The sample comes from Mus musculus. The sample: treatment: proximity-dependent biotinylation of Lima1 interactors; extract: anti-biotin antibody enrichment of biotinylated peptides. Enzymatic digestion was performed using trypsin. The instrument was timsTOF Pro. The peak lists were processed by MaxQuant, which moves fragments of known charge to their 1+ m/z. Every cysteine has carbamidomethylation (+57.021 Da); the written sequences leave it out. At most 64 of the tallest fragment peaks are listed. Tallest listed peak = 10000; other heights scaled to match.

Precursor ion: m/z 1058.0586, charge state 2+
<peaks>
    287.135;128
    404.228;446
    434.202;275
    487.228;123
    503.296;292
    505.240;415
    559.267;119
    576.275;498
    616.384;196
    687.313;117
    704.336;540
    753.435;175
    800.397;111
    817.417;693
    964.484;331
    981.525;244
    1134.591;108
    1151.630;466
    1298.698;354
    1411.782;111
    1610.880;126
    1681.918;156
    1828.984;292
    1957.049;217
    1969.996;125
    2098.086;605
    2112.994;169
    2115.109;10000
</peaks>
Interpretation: SAQFAAQIFGLNNHLVWAK
Est. probability: 99%
Other candidates: none in contention
Modifications: none
Mass error: -1.7 ppm
Bonds covered: 13 of 18
Organism: Mus musculus
Precursor neutral mass: 2114.103 Da
Residues the ladder does not order: S1-A2, G10-L11, W17-K19
Fragment matches:
b3	287.135
y3	404.228
b4	434.202
b5-H2O	487.228
y4	503.296
b5	505.240
b6	576.275
y5	616.384
b7-NH3	687.313
b7	704.336
y6	753.435
b8-NH3	800.397
b8	817.417
b9	964.484
y8	981.525
b11	1134.591
y10	1151.630
y11	1298.698
y12	1411.782
y14	1610.880
y15	1681.918
y16	1828.984
y17	1957.049
precursor	2115.109